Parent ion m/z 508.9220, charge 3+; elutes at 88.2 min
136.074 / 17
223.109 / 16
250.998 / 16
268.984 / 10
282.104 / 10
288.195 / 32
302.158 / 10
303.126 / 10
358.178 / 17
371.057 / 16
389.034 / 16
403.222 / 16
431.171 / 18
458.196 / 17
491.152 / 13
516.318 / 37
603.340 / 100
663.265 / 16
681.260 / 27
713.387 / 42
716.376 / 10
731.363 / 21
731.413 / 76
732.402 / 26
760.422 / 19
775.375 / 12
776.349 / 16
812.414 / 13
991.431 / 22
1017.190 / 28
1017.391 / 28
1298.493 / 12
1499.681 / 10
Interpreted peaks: y4 (516.318), y5 +S (603.340), y6 +Q (731.413), b6 (681.260), y6-H2O (713.387), b6-H2O (663.265), b7-H2O (776.349), b9-H2O (991.431), a2 (223.109), Imm-Y (136.074)
Top hit: YSSVDEIQSLDLR (confidence 90%)
Mods: none; Elemental formula: C65H105N17O25; Explained intensity: 49%; Backbone bonds with an ion: 4 of 12; From protein: V-type proton ATPase subunit S1/VOA1 transmembrane domain-containing protein (D915_008500, A0A4E0RXQ8); Position in protein: 84-96; Species: Fasciola hepatica; Order not shown by the fragments: Y1-E6, L10-R13

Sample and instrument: Source species: Fasciola hepatica. Conditions of this sample: material: extracellular vesicles from excretory-secretory products; time: adult stage, 5 h culture; extract: gravity flow dialysis isolation. The proteins had been digested by trypsin.